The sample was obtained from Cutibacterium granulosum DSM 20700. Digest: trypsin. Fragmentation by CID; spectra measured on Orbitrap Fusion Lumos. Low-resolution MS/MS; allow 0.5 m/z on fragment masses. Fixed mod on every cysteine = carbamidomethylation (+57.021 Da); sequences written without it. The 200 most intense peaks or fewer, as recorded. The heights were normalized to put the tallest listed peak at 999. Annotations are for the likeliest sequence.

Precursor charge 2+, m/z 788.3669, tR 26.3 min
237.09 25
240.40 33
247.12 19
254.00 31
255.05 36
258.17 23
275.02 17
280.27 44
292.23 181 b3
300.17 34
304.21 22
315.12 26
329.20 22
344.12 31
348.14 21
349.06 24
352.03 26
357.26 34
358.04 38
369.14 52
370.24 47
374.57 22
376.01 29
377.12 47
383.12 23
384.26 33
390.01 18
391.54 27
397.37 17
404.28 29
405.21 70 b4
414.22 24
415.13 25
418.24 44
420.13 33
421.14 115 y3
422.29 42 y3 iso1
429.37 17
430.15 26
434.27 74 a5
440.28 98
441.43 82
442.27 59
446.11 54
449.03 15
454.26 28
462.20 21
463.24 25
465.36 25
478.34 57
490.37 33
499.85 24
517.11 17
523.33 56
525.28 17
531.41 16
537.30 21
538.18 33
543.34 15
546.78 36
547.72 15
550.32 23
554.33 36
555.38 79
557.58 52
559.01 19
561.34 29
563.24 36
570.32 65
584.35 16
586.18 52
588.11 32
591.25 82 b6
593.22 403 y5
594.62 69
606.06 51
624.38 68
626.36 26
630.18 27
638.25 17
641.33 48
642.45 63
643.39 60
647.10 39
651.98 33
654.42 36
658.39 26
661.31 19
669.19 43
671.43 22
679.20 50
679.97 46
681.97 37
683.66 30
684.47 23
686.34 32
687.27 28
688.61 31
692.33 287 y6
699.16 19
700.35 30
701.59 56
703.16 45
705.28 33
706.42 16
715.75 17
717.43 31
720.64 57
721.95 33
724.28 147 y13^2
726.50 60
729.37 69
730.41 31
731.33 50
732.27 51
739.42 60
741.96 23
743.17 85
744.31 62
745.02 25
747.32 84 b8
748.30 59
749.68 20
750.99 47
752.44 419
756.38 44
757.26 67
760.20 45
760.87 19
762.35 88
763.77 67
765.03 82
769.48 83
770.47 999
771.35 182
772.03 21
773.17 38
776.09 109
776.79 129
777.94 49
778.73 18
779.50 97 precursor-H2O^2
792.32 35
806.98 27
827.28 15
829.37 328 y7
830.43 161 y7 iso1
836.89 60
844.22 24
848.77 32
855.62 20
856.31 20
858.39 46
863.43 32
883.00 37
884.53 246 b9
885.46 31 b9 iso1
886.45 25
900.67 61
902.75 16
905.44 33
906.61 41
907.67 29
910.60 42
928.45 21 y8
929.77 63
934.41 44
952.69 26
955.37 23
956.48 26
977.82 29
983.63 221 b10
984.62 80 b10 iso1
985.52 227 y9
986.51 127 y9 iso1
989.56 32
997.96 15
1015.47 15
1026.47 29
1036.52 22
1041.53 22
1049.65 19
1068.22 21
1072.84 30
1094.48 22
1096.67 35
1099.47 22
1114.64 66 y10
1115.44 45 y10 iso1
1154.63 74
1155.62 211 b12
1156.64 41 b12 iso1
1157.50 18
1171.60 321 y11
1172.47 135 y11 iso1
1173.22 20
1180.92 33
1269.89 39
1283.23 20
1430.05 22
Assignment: GAYIGEGVHVGDNCK
Reliability: very high, 99%
Molecular formula: C66H102N20O23S | Theoretical neutral mass: 1574.7147 Da | Precursor mass error: +2.9 ppm | Explained intensity: 33% | Cleavages seen: 10 of 14 | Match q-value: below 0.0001 | Source protein: Acetylglucosamine-1-phosphate uridylyltransferase (H641_03647, U1FDF3) | Protein positions: 45-59 | Taxon: Cutibacterium granulosum | Measured neutral mass: 1574.719 Da